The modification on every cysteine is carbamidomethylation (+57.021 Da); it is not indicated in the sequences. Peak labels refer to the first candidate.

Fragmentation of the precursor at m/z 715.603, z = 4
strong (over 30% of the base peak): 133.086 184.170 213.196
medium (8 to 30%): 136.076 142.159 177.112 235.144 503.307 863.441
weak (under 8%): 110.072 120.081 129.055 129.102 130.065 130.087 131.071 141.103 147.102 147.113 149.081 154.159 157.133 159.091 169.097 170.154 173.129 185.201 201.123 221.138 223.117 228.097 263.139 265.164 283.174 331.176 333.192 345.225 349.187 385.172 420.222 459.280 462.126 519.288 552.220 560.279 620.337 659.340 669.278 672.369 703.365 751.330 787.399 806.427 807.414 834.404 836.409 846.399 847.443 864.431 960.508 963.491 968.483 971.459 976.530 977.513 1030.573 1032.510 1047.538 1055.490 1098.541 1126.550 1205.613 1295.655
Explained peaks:
* 147.113 = y1
* 349.187 = y2
* 420.222 = y3
* 519.288 = y4
* 620.337 = y5
* 806.427 = y6
* 863.441 = y7
* 976.530 = y8
* 1205.613 = y11
* 263.139 = b2
* 968.483 = b8
* 1126.550 = b10
* 129.102 = y1-H2O
* 130.087 = y1-NH3
* 331.176 = y2-H2O
* 846.399 = y7-NH3
* 235.144 = a2
* 136.076 = imm Y
* 159.091 = imm W
Candidate sequences:
#1 YVLTGRYDSAPATDGSGTALGWTVAW[Oxidation]K (prob. 40%)

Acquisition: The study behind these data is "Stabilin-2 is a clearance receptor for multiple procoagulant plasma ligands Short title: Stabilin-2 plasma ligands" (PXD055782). Organism(s): Homo sapiens. Sample conditions: material: cultured cells incubated with human plasma; treatment: human plasma and biotin (TurboID proximity labeling); extract: streptavidin pull-down of biotinylated proteins. The protein sample was treated with trypsin for digestion. Fragmentation was carried out by HCD, with Q Exactive as the instrument.